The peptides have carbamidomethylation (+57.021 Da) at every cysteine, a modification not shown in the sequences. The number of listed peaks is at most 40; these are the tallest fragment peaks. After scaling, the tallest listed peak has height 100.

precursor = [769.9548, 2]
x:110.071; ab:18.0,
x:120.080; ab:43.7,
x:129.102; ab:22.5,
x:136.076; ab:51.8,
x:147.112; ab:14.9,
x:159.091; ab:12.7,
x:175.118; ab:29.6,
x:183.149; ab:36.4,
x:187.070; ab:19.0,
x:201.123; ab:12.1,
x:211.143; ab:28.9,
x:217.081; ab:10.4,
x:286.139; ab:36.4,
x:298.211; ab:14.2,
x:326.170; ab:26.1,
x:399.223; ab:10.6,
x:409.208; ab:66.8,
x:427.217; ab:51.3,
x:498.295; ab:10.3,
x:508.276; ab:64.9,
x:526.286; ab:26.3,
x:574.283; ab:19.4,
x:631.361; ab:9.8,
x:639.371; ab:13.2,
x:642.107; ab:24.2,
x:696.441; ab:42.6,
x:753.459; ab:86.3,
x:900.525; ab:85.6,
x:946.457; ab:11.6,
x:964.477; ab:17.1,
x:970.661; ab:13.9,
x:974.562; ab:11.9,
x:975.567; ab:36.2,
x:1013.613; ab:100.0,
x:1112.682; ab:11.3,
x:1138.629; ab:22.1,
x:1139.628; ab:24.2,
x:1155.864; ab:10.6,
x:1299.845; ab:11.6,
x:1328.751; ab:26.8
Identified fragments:
1013.61	y9
753.46	y7
900.53	y8
409.21	b4-18
508.28	b5-18
427.22	b4
120.08	immonium F
696.44	y6
183.15	a2
175.12	y1
211.14	b2
1328.75	y12
526.29	b5
326.17	b3
639.37	b6
201.12	int TV
1112.68	y10
399.22	a4
217.08	int DT
Peptide matches: {"[Delta:H(2)C(2)]-ALDTVLFGPPLLTR": "85%"}
Modifications: an acetaldehyde adduct on the N-terminus
Precursor error: +5.3 ppm
Share of listed intensity explained: 65%
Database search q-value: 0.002
Protein: Stromal interaction molecule 1 (STIM1, A0A8C0Z4D1)
Residues: 194-207
Protein's organism: Canis lupus
Measured neutral mass: 1537.895 Da
Order not shown by the fragments: A1-L2, P9-T13

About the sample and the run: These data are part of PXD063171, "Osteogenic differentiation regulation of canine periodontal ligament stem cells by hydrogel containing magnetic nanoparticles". The sample was sourced from Canis lupus lupus. Proteins were digested with trypsin. Mass spectrometer used: Q Exactive.